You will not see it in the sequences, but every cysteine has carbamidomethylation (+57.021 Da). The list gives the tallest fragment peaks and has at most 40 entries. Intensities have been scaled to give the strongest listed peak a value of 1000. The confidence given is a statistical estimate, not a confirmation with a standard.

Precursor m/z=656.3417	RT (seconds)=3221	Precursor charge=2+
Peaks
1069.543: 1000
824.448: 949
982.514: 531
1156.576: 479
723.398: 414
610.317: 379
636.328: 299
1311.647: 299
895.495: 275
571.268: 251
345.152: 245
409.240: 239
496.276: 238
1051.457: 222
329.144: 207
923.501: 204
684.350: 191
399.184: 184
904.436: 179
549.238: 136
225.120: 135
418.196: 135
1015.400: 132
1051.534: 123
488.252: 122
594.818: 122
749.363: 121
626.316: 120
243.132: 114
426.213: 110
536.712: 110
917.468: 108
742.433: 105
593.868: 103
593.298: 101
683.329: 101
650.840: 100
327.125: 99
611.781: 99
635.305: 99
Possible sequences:
#1 LSTDATLNSYVK (very strong, 99%)
Modified residues: none; Theoretical neutral mass: 1310.6718 Da; Precursor mass error: -2.2 ppm; Intensity explained: 35%; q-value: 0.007; Measured neutral mass: 1310.669 Da; Stretches of unproven order: L1-D4, Y10-K12
Matched peaks: 409.240 = y3 | 496.276 = y4 | 610.317 = y5 | 723.398 = y6 | 824.448 = y7 | 895.495 = y8 | 593.298 = y5-17 | 399.184 = b4-18 | 571.268 = b6-18 | 684.350 = b7-18

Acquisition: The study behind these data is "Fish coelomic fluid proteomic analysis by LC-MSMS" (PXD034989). Proteolytic enzyme: trypsin. The mass spectrometer was timsTOF Pro.